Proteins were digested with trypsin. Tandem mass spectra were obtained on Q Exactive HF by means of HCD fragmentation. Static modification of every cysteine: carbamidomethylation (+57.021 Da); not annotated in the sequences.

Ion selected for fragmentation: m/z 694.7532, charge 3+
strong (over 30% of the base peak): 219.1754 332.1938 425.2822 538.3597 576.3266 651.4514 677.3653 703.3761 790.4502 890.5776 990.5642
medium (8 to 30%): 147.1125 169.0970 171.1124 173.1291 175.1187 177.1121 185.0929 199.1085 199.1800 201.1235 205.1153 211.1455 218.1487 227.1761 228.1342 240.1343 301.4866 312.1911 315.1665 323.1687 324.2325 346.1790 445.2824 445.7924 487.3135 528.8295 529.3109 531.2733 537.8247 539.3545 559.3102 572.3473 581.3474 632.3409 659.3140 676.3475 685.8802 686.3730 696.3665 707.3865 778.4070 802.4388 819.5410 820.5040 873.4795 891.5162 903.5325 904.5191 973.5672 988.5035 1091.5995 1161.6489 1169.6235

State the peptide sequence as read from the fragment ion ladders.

With m/z 694.7532 and charge 3+, the precursor has a neutral mass of 2081.238 Da.

Start at 19.018 (water plus a proton) and follow the y series from the C-terminus:
y1 147.1125: +128.0947 = K
y2 218.1487: +71.0362 = A
y3 332.1938: +114.0451 = N
y4 445.2824: +113.0886 = L/I
y5 576.3266: +131.0442 = M
y6 677.3653: +101.0387 = T
y7 790.4502: +113.0849 = L/I
y8 903.5325: +113.0823 = L/I
y9 990.5642: +87.0317 = S
y10 1091.5995: +101.0353 = T
Remainder from the last y ion to MH+: 990.65 = an unassigned stretch

b series, N-terminal residue first, counted from a proton (1.007):
b2 199.1085: +198.1012 = possibly P + T (order not shown)
b3 312.1911: +113.0826 = L/I
b4 425.2822: +113.0911 = L/I
b5 538.3597: +113.0775 = L/I
b6 651.4514: +113.0917 = L/I
b8 819.5410: +168.0896 = possibly A + P (order not shown)
b9 890.5776: +71.0366 = A

Between the cleavages of b 890.5776 and y 1091.5995, by the precursor mass: 101.08 = T

These singly charged ions give only part of the sequence: [198.1012]LLLL[168.0896]ATTSLLTMLNAK. Leu and Ile weigh the same, so both are written L.

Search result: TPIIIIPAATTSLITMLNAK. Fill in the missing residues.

Gap 198.1012 -> TP (198.100)
Gap 168.0896 -> PA (168.090)
Calculated mass 2081.217 Da; observed 2081.238 Da.

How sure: firm, 99%
What each peak is: 147.1125 is y1; 218.1487 is y2; 332.1938 is y3; 445.2824 is y4; 576.3266 is y5; 677.3653 is y6; 790.4502 is y7; 903.5325 is y8; 990.5642 is y9; 1091.5995 is y10; 632.3409 is y12^2+; 199.1085 is b2; 312.1911 is b3; 425.2822 is b4; 538.3597 is b5; 651.4514 is b6; 819.5410 is b8; 890.5776 is b9; 201.1235 is y2-NH3; 315.1665 is y3-NH3; 707.3865 is y14-H2O^2+; 171.1124 is a2; 169.0970 is PA internal; 199.1800 is II-CO internal; 211.1455 is PI internal; 227.1761 is II internal; 228.1342 is LN internal; 240.1343 is PAA internal; 346.1790 is ITM internal